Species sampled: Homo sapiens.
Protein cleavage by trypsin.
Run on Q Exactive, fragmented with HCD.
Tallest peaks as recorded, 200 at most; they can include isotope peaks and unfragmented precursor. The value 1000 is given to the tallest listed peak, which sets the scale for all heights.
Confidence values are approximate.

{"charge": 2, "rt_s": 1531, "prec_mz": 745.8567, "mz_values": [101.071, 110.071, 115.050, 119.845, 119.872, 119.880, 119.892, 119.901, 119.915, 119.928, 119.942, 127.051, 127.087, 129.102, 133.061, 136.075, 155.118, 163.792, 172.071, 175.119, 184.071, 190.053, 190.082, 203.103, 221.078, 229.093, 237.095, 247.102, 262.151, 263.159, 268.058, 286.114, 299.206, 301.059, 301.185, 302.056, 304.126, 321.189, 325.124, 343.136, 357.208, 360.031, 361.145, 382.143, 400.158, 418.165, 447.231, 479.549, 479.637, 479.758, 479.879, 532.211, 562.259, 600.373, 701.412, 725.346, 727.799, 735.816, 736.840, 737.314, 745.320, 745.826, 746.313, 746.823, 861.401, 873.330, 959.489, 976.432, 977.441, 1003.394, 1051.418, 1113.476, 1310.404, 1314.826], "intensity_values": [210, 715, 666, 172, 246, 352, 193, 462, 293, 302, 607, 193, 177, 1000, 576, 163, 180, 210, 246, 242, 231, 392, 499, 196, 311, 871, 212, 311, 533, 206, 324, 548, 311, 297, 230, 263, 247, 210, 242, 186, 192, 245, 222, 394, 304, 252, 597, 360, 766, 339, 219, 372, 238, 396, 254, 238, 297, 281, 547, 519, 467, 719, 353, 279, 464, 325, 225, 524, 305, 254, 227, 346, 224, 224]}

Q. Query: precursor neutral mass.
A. 1489.699 Da, calculated as (m/z − 1.00728) × 2.

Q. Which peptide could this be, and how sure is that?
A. KVASTLTEEGGGGGGGGG (very strong)

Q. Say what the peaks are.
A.
ion	m/z
y_2	133.061
y_3	190.082
y_4	247.102
y_5	304.126
y_6	361.145
y_7	418.165
y_9	532.211
b_3	299.206
b_6	600.373
b_7	701.412
b_9	959.489
y_2-H2O	115.050
y_3-H2O	172.071
y_4-H2O	229.093
y_12-H2O	873.330
prec-H2O++	736.840

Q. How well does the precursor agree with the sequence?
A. Referenced to the computed m/z of 745.8577, the error is -1.4 ppm.